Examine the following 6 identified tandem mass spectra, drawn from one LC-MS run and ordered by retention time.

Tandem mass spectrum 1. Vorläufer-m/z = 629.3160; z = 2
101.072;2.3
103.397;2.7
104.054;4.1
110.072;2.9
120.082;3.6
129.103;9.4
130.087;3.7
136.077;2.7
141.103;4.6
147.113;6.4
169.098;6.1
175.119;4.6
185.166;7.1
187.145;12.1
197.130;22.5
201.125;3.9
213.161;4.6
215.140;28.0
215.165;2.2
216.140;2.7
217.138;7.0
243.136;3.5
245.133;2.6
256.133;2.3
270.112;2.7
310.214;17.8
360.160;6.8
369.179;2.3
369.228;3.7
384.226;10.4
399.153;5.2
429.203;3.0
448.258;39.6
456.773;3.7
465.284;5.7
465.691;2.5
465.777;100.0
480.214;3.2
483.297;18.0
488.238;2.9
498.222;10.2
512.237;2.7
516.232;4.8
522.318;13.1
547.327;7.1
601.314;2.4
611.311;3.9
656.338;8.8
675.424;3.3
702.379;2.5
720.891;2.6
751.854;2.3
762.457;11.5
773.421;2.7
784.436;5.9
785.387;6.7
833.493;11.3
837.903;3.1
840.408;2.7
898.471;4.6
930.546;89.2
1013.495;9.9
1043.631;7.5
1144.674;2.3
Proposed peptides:
1. MLDLEGETPPR	90%
Elemental formula: C53H88N14O19S
Peak identities: 175.119 is y1, 369.228 is y3, 656.338 is y6, 785.387 is y7, 898.471 is y8, 1013.495 is y9, 245.133 is b2, 360.160 is b3, 217.138 is a2, 104.054 is Imm-M
Probably mixed in: ITIPASKVPGFK, charge 2, m/z 629.39; its peaks: 147.113 is y1, 215.140 is b2, 448.258 is y4, 547.327 is y5, 675.424 is y6, 762.457 is y7, 833.493 is y8, 930.546 is y9, 1043.631 is y10, 1144.674 is y11

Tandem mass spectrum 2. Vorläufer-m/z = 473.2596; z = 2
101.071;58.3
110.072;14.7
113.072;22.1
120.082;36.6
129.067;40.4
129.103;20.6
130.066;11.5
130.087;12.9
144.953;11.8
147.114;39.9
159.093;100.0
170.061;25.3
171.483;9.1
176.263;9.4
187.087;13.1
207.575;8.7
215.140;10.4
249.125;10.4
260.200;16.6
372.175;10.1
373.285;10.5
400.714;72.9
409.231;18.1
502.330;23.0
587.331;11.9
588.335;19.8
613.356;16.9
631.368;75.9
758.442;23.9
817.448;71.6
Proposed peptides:
1. GAWEELLK	99%
Elemental formula: C44H68N10O13
Peak identities: 147.114 is y1, 260.200 is y2, 373.285 is y3, 502.330 is y4, 631.368 is y5, 817.448 is y6, 409.231 is y6++, 129.067 is b2, 129.103 is y1-H2O, 130.087 is y1-NH3, 613.356 is y5-H2O, 400.714 is y6-NH3++, 101.071 is a2, 159.093 is Imm-W

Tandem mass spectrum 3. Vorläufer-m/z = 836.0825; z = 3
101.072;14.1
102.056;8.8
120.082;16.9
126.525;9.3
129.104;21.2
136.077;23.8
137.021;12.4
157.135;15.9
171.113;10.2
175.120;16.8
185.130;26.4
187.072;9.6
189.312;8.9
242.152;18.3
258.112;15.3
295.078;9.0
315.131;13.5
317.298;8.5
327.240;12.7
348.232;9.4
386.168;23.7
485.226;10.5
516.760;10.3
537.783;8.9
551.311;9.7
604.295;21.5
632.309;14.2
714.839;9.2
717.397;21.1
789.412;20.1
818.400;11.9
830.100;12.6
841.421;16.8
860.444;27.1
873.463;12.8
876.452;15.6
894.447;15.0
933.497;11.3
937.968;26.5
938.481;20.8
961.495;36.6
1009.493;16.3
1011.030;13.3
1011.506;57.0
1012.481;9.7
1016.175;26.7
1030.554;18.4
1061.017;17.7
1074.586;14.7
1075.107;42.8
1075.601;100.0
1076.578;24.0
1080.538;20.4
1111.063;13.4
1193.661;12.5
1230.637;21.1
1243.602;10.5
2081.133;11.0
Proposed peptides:
1. AGEQVFGMDDLIEAGLAGKPSSADK	90%
Elemental formula: C107H172N28O39S
Peak identities: 604.295 is y6, 789.412 is y8, 860.444 is y9, 1030.554 is y11, 1230.637 is y13, 937.968 is y19++, 1011.506 is y20++, 1061.017 is y21++, 258.112 is b3, 386.168 is b4, 485.226 is b5, 632.309 is b6, 129.104 is y1-H2O, 101.072 is a2, 242.152 is int AGL, 315.131 is int GEQ, 102.056 is Imm-E, 120.082 is Imm-F

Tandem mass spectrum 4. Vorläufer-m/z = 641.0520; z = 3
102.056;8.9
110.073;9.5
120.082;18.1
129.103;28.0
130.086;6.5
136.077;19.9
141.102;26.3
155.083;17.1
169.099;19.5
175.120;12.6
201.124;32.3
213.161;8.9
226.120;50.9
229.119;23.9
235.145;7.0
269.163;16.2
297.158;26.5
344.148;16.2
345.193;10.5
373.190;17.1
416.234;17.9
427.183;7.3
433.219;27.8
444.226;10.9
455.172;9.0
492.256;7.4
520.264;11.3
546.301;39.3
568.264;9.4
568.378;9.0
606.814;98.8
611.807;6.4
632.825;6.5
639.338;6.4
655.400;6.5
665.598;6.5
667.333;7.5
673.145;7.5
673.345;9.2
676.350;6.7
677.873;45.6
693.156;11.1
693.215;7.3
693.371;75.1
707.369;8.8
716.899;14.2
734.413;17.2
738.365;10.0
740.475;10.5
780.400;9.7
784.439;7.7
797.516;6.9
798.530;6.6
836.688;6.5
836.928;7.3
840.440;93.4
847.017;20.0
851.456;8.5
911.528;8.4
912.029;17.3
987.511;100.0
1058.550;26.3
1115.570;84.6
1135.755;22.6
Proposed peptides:
1. VEDVELTPLKPLEVLVK	90%
Elemental formula: C89H153N19O27
Peak identities: 797.516 is y7, 1135.755 is y10, 568.378 is y10++, 847.017 is y15++, 911.528 is y16++, 229.119 is b2, 344.148 is b3, 129.103 is y1-H2O, 130.086 is y1-NH3, 667.333 is b6-H2O, 201.124 is a2, 102.056 is Imm-E, 912.029 is y16++ iso1

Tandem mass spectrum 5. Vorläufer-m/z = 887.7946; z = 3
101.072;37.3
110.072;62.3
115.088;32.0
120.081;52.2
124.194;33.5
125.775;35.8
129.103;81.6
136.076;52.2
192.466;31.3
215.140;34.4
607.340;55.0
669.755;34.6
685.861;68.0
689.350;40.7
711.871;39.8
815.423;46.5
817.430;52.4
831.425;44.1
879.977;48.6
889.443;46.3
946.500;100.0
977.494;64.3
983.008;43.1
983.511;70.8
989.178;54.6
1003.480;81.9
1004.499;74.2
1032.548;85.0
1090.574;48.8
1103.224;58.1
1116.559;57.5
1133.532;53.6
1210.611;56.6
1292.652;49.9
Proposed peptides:
1. KYDELSQLLSDPGVIADQEVWQK	90%
Elemental formula: C119H185N29O40
Peak identities: 689.350 is y5, 817.430 is y6, 1003.480 is y8, 1116.559 is y9, 977.494 is b8, 1090.574 is b9, 1292.652 is b11, 129.103 is y1-H2O, 101.072 is Imm-Q, 136.076 is Imm-Y

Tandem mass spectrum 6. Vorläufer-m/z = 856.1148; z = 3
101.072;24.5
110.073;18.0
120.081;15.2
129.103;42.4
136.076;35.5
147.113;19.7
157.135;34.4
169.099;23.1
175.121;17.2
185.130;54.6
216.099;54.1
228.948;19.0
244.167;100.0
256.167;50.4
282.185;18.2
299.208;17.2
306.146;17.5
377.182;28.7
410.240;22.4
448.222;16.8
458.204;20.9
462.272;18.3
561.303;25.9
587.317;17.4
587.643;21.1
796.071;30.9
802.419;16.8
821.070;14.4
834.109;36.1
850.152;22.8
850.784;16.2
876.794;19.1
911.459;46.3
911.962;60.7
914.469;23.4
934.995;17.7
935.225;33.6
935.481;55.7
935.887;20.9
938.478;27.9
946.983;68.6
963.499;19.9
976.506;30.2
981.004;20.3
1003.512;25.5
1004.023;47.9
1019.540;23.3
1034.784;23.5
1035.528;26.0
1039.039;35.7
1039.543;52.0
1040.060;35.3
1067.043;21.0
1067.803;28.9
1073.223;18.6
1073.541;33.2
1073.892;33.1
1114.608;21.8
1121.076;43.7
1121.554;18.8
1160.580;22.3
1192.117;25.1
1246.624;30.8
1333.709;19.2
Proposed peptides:
1. IAAAYAIAGLVSDAELERDYVMPK	90%
Elemental formula: C115H184N28O36S
Peak identities: 147.113 is y1, 244.167 is y2, 911.459 is y16++, 946.983 is y17++, 1003.512 is y18++, 1039.039 is y19++, 185.130 is b2, 256.167 is b3, 561.303 is b6, 129.103 is y1-H2O, 938.478 is y17-NH3++, 157.135 is a2, 306.146 is int AAY, 377.182 is int AAAY, 136.076 is Imm-Y, 911.962 is y16++ iso1, 1004.023 is y18++ iso1, 1039.543 is y19++ iso1

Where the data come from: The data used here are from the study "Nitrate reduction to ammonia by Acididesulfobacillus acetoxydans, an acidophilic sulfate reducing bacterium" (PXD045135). In terms of species, the sample is from Acididesulfobacillus acetoxydans. Sample details: strain: DSM 29876; material: cells; medium: anoxic basal medium with glycerol and yeast extract; time: mid-exponential phase; treatment: nitrate as electron acceptor (20 mM nitrate). The proteins underwent trypsin digestion. Recorded with HCD fragmentation (instrument: Orbitrap Exploris 480).